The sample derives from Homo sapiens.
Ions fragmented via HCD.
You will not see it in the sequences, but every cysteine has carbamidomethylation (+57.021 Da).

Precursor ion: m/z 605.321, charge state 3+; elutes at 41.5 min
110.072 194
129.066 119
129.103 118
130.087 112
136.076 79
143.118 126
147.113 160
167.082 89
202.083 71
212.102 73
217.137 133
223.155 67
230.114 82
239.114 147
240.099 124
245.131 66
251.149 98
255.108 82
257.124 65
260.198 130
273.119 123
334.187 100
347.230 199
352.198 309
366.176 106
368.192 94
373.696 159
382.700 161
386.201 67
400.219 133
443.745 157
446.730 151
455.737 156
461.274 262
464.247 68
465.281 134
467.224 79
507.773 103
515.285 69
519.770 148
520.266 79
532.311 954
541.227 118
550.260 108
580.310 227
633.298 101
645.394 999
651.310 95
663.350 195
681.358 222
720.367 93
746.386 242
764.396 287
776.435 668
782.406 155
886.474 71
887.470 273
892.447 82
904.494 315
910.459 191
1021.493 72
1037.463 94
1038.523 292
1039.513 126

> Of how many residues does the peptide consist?
It has 16 residues.

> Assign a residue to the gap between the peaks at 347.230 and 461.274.
The step is 114.044; asparagine (N) has residue mass 114.043 and matches it.

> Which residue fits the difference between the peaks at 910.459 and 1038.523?
A difference of 128.064 is observed; it matches glutamine (Q), residue mass 128.059.

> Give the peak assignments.
imm. H	110.07
y1-H2O	129.10
y1-NH3	130.09
y1	147.11
int. NS	202.08
int. TQ-H2O	212.10
int. MI-CO	217.14
int. HL-CO	223.16
int. TQ	230.11
int. TH	239.11
int. MI	245.13
int. HL	251.15
int. ANS-H2O	255.11
int. QQ	257.12
y2	260.20
int. ANS	273.12
b3-H2O	334.19
y3	347.23
b3	352.20
int. HLD	366.18
b7-H2O^2	382.70
y8-H2O^2	443.75
b8-H2O^2	446.73
b8^2	455.74
y4	461.27
b4	465.28
int. THLD	467.22
y9-H2O^2	507.77
y5-NH3	515.29
b9^2	519.77
y5	532.31
b5	580.31
y6	645.39
b6-H2O	663.35
b6	681.36
b7-H2O	764.40
y7	776.44
b7	782.41
y8-NH3	887.47
b8-H2O	892.45
y8	904.49
b8	910.46
b9-NH3	1021.49
b9	1038.52

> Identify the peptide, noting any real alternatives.
LTHLDTTQQMIANSLK [0.99]

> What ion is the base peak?
Identity of m/z 645.394: y6 - the last 6 residues (IANSLK), charge 1+.

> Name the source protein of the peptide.
Dynactin subunit 2 (DCTN2, Q13561), residues 350 to 365.

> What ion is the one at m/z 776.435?
The m/z 776.435 peak is y7, meaning the last 7 residues (MIANSLK), charge 1+.